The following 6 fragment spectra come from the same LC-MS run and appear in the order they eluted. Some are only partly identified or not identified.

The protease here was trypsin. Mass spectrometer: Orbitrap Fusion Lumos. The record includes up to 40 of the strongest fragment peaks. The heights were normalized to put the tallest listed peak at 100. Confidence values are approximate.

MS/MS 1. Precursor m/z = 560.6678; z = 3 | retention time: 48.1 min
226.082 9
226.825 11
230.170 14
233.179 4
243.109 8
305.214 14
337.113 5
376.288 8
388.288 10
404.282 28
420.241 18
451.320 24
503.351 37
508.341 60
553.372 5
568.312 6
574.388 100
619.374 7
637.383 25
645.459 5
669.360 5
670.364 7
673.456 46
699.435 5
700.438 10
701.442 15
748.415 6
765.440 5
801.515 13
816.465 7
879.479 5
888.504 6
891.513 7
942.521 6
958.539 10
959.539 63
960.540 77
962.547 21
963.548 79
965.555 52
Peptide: (tmtpro)-VVAVQNQQ(deam)GK(tmtpro) - confident
Precursor error: -2.8 ppm
Residues the ladder does not order: none
Matched peaks:
243.109 internal QN
305.214 cleaved tag
376.288 a(1)
404.282 b(1)
451.320 y(1)
503.351 b(2)
508.341 y(2)
574.388 b(3)
619.374 y(3)-H2O
637.383 y(3)
645.459 a(4)
673.456 b(4)
748.415 y(4)-NH3
765.440 y(4)
801.515 b(5)
879.479 y(5)

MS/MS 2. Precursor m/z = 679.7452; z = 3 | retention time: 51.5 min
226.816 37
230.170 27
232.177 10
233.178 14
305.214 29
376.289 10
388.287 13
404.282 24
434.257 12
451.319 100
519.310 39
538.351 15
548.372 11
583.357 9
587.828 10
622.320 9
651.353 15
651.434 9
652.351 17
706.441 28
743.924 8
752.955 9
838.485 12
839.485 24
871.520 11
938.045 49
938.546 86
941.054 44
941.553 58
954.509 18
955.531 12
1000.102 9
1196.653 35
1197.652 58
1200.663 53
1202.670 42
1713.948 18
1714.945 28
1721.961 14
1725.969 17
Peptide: (tmtpro)-EVAEK(tmtpro)GYTVK(tmtpro) as its M+1 isotope - likely
Matched peaks:
305.214 cleaved tag
434.257 b(1)
451.319 y(1)
583.357 b(5) 2+
651.434 y(3)
743.924 b(8) 2+
871.520 y(5)

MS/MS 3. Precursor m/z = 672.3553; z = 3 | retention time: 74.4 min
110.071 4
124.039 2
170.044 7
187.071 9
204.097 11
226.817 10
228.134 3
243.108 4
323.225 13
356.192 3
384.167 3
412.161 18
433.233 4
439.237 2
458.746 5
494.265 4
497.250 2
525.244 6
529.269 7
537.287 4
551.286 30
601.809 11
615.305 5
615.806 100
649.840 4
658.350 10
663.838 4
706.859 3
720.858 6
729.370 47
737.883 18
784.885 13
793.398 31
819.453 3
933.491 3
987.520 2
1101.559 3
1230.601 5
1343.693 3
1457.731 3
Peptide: (tmtpro)-Q(-nh3)YHLSANEINQIINA - likely
Matched peaks:
110.071 imm(H)
187.071 y(2)-NH3
204.097 y(2)
228.134 internal IN
243.108 internal NQ
356.192 internal INQ
458.746 b(5) 2+
494.265 b(6) 2+
551.286 b(7) 2+
615.806 b(8) 2+
663.838 b(9)-NH3 2+
720.858 b(10)-NH3 2+
729.370 b(10) 2+
784.885 b(11)-NH3 2+
793.398 b(11) 2+
987.520 b(6)
1101.559 b(7)
1230.601 b(8)
1343.693 b(9)
1457.731 b(10)

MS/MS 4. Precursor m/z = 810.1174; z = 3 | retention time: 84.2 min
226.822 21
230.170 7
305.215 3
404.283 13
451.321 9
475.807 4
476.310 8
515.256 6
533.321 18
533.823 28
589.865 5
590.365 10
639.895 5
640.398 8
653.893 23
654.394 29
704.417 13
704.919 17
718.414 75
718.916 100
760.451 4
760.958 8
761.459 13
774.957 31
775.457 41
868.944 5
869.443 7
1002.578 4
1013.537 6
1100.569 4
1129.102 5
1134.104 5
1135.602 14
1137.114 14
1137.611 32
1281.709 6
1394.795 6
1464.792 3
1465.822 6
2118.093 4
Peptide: (tmtpro)-VTIEGWNGPVEIDQIK(tmtpro) with a sodium ion in place of a proton (+21.982 Da); the site is not settled - unlikely
Matched peaks:
305.215 cleaved tag
404.283 b(1)
451.321 y(1)

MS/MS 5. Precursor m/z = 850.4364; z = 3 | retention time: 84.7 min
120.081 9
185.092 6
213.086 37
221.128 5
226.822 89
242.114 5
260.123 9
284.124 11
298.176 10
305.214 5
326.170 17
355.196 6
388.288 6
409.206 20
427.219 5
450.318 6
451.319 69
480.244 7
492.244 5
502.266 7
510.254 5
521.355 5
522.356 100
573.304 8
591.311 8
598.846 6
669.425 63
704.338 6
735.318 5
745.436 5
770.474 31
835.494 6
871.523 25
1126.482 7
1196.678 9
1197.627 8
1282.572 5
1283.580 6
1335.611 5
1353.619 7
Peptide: TGTLFAMEQM(ox)GVAPDLTTFAK(tmtpro) - probable; or TGTLFAM(ox)EQMGVAPDLTTFAK(tmtpro) - unlikely
The doubt is over which residue is modified.
Precursor error: -0.2 ppm
Residues the ladder does not order: T1-T3, L4-A6, M7-M10, G11-V12, P14-L16
Matched peaks under the best match:
120.081 imm(F)
185.092 internal PD-CO
213.086 internal PD
242.114 b(3)-H2O
260.123 b(3)
284.124 internal APD
305.214 cleaved tag
326.170 internal PDL
355.196 b(4)-H2O
427.219 internal PDLT
451.319 y(1)
502.266 b(5)-H2O
522.356 y(2)
573.304 b(6)-H2O
591.311 b(6)
598.846 y(8) 2+
669.425 y(3)
704.338 b(7)-H2O
770.474 y(4)
871.523 y(5)
1126.482 b(10)
1196.678 y(8)
1282.572 b(12)
1283.580 b(12) iso1
1335.611 b(13)-H2O
1353.619 b(13)

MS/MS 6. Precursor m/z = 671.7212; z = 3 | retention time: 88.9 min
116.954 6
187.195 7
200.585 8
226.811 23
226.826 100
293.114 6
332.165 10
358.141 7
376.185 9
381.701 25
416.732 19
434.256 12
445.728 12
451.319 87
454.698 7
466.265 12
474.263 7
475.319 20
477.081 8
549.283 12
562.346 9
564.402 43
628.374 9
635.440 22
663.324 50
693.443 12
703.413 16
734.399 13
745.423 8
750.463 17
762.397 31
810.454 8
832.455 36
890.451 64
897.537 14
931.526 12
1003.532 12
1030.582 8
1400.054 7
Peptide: (tmtpro)-EN(deam)NVQIIFDALK(tmtpro) - probable; or (tmtpro)-ENN(deam)VQIIFDALK(tmtpro) - unlikely
The doubt is over which residue is modified.
Precursor error: -1.1 ppm
Residues the ladder does not order: none
Matched peaks under the best match:
376.185 internal IFD
434.256 b(1)
451.319 y(1)
549.283 b(2)
564.402 y(2)
635.440 y(3)
663.324 b(3)
734.399 a(4)
750.463 y(4)
762.397 b(4)
890.451 b(5)
897.537 y(5)
1003.532 b(6)